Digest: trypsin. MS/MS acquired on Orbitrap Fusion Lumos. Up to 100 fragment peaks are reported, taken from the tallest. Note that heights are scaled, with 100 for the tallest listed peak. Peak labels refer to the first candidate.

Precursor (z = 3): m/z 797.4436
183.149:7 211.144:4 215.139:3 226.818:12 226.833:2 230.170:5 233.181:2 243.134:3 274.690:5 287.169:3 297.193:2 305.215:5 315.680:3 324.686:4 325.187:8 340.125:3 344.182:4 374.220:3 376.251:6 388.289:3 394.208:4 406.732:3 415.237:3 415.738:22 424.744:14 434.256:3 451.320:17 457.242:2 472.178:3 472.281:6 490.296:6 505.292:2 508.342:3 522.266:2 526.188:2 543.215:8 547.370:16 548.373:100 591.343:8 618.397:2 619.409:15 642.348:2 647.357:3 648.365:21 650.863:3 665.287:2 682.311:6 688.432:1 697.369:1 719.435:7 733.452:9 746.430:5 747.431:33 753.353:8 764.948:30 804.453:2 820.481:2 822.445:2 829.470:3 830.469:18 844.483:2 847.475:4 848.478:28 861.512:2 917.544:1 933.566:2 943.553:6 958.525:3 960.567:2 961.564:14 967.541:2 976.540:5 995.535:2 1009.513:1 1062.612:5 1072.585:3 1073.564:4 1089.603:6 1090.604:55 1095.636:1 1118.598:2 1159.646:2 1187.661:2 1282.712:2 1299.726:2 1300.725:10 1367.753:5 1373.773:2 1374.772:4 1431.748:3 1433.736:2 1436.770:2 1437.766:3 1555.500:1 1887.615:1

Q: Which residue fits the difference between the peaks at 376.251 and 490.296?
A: The spacing of 114.045 matches asparagine (N), whose residue mass is 114.043.

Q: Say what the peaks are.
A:
ion	m/z
y1 +K[TMTpro]	451.320
y2 +P	548.373
y2++	274.690
y3 +A	619.409
y4 +N	733.452
y5 +Q	861.512
y6 +S[Formyl]	976.540
y9++ +PIN	650.863
y12++ +TLE	822.445
b1 +[TMTpro]-A	376.251
b2 +N	490.296
b3 +T	591.343
b4 +G	648.365
b5 +V	747.431
b6 +T	848.478
b7 +L	961.564
b8 +E	1090.604
b9 +P	1187.661
y5-NH3	844.483
y6-H2O	958.525
y9-NH3++	642.348
b2-H2O	472.281
b6-H2O	830.469
b7-H2O	943.553
a5	719.435
a6	820.481
a7	933.566
a8	1062.612
internal-PI-CO	183.149
internal-PI	211.144
internal-TL	215.139
internal-LE	243.134
internal-PIN	325.187
internal-TLE	344.182
internal-NS[Formyl]QN	472.178
internal-PINS[Formyl]QN	682.311
whole tag	305.215

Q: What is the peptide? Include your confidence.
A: [TMTpro]-ANTGVTLEPINS[Formyl]QNAPK[TMTpro] [very likely, 90%]

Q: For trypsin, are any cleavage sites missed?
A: Zero missed sites.

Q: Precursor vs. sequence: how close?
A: We calculate m/z 797.4439, so the error is -0.4 ppm.

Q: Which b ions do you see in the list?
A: b1, b2, b3, b4, b5, b6, b7, b8 and b9.